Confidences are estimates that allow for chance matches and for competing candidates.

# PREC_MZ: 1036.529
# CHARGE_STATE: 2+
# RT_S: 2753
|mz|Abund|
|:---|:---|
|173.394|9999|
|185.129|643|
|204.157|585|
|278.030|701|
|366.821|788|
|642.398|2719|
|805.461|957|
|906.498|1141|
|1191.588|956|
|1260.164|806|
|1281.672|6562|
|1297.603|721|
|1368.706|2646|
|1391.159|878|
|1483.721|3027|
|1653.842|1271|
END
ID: IAFSGLDSPMFTYPLVGTR, very likely
Calculated mass: 2071.0448 Da | Backbone bonds with an ion: 7 of 18 | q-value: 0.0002 | Source protein: Glycosyltransferase RgtA/B/C/D-like domain-containing protein (FEAC_29130, A0A0D8FQC8) | Protein positions: 562-580 | Cleavage: one end was not made by the enzyme | Residues whose order the peaks leave open: I1-A2, F3-S4, G5-L6, P9-T12, P14-R19
Explained peaks: 185.13: b2, 642.40: y6, 805.46: y7, 1281.67: y11, 1368.71: y12, 1483.72: y13, 1653.84: y15

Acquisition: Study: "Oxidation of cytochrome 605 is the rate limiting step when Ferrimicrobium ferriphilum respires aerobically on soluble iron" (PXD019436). The sample was sourced from Ferrimicrobium acidiphilum DSM 19497. Recorded for this sample: run type: fraction series; strain: DSM 19497; material: cells; fraction: basic reverse phase fraction 05. The proteins underwent trypsin digestion. Fragmentation was carried out by HCD, with Orbitrap Fusion as the instrument.